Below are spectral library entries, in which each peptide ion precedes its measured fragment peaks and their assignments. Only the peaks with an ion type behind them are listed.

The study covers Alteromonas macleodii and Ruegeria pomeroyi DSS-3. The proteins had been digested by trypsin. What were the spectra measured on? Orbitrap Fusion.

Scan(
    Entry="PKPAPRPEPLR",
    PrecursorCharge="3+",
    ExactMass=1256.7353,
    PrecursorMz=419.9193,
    peakList=[(158.093, 23, "y1-NH3"), (169.098, 54, "internal-PA"), (175.120, 193, "y1"), (226.156, 74, "b2"), (246.157, 24, "b5^2"), (385.256, 70, "y3"), (424.243, 42, "y7-NH3^2"), (432.756, 55, "y7^2"), (508.292, 38, "y9-NH3^2"), (516.803, 999, "y9^2"), (580.849, 72, "y10^2"), (611.350, 55, "y5"), (648.349, 55, "internal-PAPRPE"), (847.485, 40, "y7-NH3")]
)
Reliability: near certain

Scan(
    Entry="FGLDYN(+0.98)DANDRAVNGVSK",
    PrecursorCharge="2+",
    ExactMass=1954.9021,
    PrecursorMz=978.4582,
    peakList=[(171.112, 118, "internal-GL"), (205.097, 392, "b2"), (216.134, 219, "y2-H2O"), (234.145, 999, "y2"), (286.140, 197, "internal-GLD"), (318.181, 171, "b3"), (390.235, 413, "y4"), (433.208, 581, "b4"), (504.278, 250, "y5"), (565.801, 146, "y11^2"), (568.275, 157, "a5"), (596.269, 119, "b5"), (623.312, 327, "y12^2"), (711.296, 146, "b6"), (762.357, 601, "y14^2"), (819.872, 211, "y15^2"), (830.484, 290, "y8"), (876.413, 139, "y16^2"), (904.924, 142, "y17^2"), (969.453, 182, "precursor-H2O^2"), (969.950, 349, "precursor-NH3^2"), (1059.561, 118, "y10"), (1130.591, 366, "y11"), (1245.617, 460, "y12"), (1343.624, 168, "y13-NH3"), (1360.642, 634, "y13"), (1452.634, 246, "b13"), (1523.701, 301, "y14"), (1566.679, 264, "b14"), (1623.689, 125, "b15"), (1638.746, 164, "y15"), (1694.781, 174, "a16"), (1722.780, 261, "b16")]
)
Reliability: near certain